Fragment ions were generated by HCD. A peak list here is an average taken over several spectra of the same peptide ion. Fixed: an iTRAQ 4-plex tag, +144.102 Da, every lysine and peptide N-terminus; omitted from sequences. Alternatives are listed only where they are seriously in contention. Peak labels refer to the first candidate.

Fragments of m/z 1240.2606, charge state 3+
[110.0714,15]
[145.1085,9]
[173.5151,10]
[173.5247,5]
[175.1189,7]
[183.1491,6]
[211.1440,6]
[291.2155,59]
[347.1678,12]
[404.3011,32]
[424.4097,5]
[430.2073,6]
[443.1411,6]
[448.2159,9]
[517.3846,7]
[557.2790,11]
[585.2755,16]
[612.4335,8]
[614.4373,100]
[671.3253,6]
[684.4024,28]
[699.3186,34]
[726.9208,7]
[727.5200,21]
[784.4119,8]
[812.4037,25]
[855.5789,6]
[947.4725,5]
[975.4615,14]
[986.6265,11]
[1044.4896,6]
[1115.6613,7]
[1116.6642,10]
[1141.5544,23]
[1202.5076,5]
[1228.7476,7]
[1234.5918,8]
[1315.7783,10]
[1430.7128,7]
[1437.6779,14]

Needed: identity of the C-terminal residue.
K = lysine.

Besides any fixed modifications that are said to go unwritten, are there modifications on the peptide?
The answer is no.

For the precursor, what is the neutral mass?
The neutral mass is 3717.760 Da, from (m/z − 1.00728) × 3.

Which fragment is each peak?
y1+ +K at 291.22, y2+ +I at 404.30, y3+ +L at 517.38, y4+ +P at 614.44, y5+ +L at 727.52, y6+ +Q at 855.58, y7+ +M at 986.63, y8+ +E at 1115.66, y9+ +I at 1228.75, y10+ +S at 1315.78, y11++ +H at 726.92, y18++ at 1141.55, b2+ +SD at 347.17, b3+ +T at 448.22, b4+ +H at 585.28, b5+ +N at 699.32, b6+ +L at 812.40, b7+ +Y at 975.46, b11+ at 1437.68, b19++ at 1202.51, b3-H2O+ at 430.21, b8-H2O+ at 1044.49, a4+ at 557.28, a5+ at 671.33, a6+ at 784.41, a7+ at 947.47, precursor-NH3+++ at 1234.59, internal LP-CO at 183.15, internal LP at 211.14, internal DPDD at 443.14, H immonium at 110.07, tag ion at 145.11, y8+ M+1 at 1116.66

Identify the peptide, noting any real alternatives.
SDTHNLYSFIDPDDDEEEHSIEMQLPLIK
Assignment confidence: very high
Close rivals: none

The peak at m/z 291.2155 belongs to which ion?
The m/z 291.2155 peak is y1+, meaning the last residue (K), charge 1+.